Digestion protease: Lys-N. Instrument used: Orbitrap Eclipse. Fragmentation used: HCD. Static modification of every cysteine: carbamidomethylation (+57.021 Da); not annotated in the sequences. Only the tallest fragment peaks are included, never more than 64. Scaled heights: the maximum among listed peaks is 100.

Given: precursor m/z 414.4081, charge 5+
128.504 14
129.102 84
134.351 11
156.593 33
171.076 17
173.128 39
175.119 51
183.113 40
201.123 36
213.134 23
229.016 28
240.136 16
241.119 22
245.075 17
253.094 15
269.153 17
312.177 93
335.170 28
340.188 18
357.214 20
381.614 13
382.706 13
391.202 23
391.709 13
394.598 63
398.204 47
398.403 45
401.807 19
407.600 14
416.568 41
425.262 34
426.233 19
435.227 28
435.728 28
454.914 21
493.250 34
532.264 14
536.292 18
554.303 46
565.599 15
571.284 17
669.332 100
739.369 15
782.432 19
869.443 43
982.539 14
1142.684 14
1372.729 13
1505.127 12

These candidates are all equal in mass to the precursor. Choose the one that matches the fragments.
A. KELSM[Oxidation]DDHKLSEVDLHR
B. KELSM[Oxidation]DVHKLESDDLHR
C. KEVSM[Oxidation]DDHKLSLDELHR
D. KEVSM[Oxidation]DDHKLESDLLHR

Final answer: C, KEVSM[Oxidation]DDHKLSLDELHR. Series b and y, matched ions: 5 for A, 5 for B, 18 for C and 14 for D.

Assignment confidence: very high, 99%
Identified fragments:
669.332 y5
312.177 y2
175.119 y1
554.303 y4
869.443 y7
416.568 y10^3+
183.113 internal-LS-18
173.128 internal-LS-28
201.123 internal-LS
425.262 y3
493.250 y12^3+
156.593 y2^2+
435.728 y7^2+ isotope
435.227 y7^2+
335.170 y5^2+
213.134 y3^2+
241.119 b2-17
454.914 y11^3+
357.214 b3
426.233 b4-18
536.292 y4-18
340.188 b3-17
245.075 internal-DE
571.284 y14^3+
240.136 b2-18
739.369 y12^2+
253.094 internal-DH
982.539 y8
382.706 y6-18^2+
391.709 y6^2+